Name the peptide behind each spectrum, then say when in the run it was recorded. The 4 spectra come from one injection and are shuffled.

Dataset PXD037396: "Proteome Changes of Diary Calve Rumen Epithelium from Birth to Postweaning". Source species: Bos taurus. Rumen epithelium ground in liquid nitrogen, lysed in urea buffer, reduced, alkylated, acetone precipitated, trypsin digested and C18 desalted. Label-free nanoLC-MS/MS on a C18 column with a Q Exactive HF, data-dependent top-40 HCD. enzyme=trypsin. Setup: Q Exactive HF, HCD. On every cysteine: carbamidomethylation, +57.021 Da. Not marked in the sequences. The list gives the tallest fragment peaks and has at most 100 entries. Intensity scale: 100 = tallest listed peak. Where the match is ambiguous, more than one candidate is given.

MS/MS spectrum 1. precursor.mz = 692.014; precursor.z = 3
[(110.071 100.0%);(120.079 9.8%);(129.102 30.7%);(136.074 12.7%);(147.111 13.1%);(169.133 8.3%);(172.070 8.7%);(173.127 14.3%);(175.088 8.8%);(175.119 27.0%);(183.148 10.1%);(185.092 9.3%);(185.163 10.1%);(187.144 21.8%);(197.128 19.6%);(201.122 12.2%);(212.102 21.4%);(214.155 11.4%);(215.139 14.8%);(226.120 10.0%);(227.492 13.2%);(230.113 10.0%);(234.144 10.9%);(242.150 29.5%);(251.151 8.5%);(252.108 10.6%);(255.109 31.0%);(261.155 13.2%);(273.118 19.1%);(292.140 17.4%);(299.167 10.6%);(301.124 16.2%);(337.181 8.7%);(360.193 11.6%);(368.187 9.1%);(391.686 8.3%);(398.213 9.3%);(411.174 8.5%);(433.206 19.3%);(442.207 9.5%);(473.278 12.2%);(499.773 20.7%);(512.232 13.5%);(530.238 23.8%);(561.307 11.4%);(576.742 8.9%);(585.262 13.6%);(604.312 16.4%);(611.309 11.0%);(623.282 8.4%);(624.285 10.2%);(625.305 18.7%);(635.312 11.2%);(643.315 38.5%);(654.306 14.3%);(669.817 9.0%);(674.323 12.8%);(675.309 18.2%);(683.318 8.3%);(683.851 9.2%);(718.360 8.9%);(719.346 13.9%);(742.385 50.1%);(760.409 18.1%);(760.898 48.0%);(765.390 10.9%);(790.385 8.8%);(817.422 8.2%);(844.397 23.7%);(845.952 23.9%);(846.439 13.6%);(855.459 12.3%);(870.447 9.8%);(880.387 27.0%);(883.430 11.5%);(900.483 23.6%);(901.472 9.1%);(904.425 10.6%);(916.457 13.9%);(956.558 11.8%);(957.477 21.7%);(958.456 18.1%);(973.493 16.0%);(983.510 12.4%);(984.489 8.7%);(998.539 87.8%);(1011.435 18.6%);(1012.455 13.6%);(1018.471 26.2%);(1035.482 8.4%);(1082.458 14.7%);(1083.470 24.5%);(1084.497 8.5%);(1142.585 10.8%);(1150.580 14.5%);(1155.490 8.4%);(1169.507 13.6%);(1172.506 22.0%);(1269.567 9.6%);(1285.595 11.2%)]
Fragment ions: y1 +R (175.119), y3 +GQ (360.193), y4 +I (473.278), y5 +M (604.312), y6 +N(+0.98) (719.346), y7 +A (790.385), y8 +N (904.425), y9 +N (1018.471), y17^2 (973.493), b3 +GAT (230.113), b8 (844.397), b9 +I (957.477), b3-18 (212.102), b13-17^2 (669.817), immonium H (110.071), immonium Y (136.074)
Likeliest peptide: GATLSHYNIVNNAN(+0.98)MIGQR
Match confidence: fairly high
Runners-up: GATLSHYNIVNN(+0.98)ANMIGQR - very low
Eluted at 35.1 min

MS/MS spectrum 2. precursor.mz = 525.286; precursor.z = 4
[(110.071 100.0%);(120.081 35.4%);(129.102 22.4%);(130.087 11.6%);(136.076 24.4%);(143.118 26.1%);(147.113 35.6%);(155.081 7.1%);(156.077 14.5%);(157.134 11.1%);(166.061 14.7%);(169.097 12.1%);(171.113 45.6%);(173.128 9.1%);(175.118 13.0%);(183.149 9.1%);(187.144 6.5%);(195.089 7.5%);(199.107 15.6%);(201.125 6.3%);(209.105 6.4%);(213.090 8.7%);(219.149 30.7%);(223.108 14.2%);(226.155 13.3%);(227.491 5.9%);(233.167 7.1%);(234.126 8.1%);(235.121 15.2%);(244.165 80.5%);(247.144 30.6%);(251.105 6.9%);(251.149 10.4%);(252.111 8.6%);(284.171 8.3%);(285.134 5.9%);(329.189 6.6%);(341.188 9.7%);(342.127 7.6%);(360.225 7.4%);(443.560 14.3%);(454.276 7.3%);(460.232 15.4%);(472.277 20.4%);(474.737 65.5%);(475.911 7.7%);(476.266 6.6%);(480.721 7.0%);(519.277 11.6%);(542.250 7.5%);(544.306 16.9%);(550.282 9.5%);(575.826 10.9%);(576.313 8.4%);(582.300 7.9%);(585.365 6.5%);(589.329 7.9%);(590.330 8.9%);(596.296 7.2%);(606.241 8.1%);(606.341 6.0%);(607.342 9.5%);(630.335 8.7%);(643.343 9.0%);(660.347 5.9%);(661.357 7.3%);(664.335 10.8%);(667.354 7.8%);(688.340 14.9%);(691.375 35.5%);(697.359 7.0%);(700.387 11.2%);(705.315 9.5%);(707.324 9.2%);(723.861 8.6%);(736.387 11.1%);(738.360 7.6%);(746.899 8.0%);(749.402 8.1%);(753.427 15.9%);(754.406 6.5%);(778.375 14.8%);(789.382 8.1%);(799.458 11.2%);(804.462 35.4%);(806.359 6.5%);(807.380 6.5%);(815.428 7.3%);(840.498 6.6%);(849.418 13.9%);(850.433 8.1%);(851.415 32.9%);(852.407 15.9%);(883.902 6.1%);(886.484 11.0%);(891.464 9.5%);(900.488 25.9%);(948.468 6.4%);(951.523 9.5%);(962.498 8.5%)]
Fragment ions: y1 +K (147.113), y2 +H (284.171), y3 +G (341.188), y4 +I (454.276), y7 +EAV (753.427), y8 +F (900.488), y9^2 +H (519.277), y10^2 +I (575.826), y12^2 +QD (697.359), y13^2 +V (746.899), y14^2 +H (815.428), y17^3 +AIN (643.343), b2 +VA (171.113), b6 (606.341), y1-18 (129.102), y1-17 (130.087), y7-17 (736.387), a2 (143.118), immonium H (110.071), immonium F (120.081)
Likeliest peptide: VAAINHVQDIHFEAVIGHK
Match confidence: high
Runners-up: none close
Eluted at 35.8 min

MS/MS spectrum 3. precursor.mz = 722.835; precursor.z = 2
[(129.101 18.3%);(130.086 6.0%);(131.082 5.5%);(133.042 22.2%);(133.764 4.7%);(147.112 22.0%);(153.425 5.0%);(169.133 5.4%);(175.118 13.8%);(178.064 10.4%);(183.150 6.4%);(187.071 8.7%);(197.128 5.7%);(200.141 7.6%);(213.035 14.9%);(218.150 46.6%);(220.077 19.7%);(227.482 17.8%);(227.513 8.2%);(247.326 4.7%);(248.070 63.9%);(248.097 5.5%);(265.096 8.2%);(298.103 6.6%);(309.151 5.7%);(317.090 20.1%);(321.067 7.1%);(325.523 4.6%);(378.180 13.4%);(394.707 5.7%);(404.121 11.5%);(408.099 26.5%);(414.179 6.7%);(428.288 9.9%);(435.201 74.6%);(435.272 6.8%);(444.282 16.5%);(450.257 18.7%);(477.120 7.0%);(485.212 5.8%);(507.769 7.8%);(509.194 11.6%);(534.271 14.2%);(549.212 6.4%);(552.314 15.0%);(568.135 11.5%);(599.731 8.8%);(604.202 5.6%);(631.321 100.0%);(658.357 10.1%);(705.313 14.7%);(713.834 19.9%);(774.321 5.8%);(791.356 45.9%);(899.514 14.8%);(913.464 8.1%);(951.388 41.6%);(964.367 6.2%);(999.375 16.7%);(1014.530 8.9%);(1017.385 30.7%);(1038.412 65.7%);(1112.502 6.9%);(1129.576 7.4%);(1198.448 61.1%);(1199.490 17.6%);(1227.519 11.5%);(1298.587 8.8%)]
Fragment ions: y1 +K (147.112), y2 +A (218.150), y4 +PI (428.288), y8 (899.514), y8^2 (450.257), y9 +N(+0.98) (1014.530), y9^2 (507.769), y10 +D (1129.576), b2 +EG (187.071), b9 (1017.385), b9^2 (509.194), b11 +PI (1227.519), b12 +A (1298.587), y1-18 (129.101), y1-17 (130.086), y2-18 (200.141), b3-18 (298.103), b9-18 (999.375), b10-17^2 (549.212), parent-18^2 (713.834)
Likeliest peptide: EGEDN(+0.98)SNRNPIAK
Match confidence: high
Runners-up: none close
Eluted at 9.6 min

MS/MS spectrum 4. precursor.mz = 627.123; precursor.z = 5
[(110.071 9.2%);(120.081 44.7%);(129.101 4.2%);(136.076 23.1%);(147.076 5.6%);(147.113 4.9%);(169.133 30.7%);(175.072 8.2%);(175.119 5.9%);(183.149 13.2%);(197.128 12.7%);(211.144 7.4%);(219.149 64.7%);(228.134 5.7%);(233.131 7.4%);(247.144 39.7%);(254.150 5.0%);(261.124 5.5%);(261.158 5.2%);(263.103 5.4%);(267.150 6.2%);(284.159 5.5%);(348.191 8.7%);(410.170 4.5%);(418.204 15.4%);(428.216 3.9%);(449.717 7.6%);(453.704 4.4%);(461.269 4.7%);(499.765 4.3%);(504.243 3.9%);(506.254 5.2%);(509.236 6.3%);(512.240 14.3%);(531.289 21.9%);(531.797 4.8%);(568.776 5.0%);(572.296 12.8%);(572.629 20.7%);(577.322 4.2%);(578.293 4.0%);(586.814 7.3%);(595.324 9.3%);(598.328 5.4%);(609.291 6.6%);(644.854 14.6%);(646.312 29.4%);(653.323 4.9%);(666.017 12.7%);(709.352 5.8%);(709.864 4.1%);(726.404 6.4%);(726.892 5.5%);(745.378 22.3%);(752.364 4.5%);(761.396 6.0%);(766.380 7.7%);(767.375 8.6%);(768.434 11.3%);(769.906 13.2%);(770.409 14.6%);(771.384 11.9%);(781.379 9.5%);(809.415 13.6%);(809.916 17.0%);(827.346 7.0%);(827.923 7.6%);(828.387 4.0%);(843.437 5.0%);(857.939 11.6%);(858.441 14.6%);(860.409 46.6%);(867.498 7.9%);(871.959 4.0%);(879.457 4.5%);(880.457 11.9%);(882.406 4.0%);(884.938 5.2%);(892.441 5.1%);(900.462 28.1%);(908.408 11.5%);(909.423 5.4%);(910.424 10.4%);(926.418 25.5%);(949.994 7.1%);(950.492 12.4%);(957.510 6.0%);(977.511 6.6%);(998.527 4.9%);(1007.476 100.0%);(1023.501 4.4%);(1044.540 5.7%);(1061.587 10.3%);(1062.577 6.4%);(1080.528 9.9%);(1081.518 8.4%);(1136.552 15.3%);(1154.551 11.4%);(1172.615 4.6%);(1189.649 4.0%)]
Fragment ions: y1 +K (147.113), y2 +N (261.158), y3 +S (348.191), y4 +L (461.269), y5 +H (598.328), y7 +GL (768.434), y8 +V (867.498), y10 +GH (1061.587), y10^2 (531.289), y11 +Q (1189.649), y11^2 (595.324), y12^2 +V (644.854), y13^2 +Y (726.404), y14^2 +S (769.906), y15^2 +F (843.437), y16^2 +G (871.959), y17^2 +G (900.462), y18^2 +V (949.994), y19^2 +P (998.527), y19^3 (666.017), b2 +SS (175.072), b8 (827.346), b9 +V (926.418), b10^2 +P (512.240), b11 +L (1136.552), b11^2 (568.776), y1-18 (129.101), y10-17 (1044.540), y11-17 (1172.615), y11-17^2 (586.814), y14-17^2 (761.396), b9-18 (908.408), a2 (147.076), int PVG (254.150), immonium H (110.071), immonium F (120.081), immonium Y (136.076), y14^2 M+1 (770.409), y18^2 M+1 (950.492)
Likeliest peptide: SSGELDHTVPLPVGGFSYVQGHVGLHLSNK
Match confidence: high
Runners-up: none close
Eluted at 48.3 min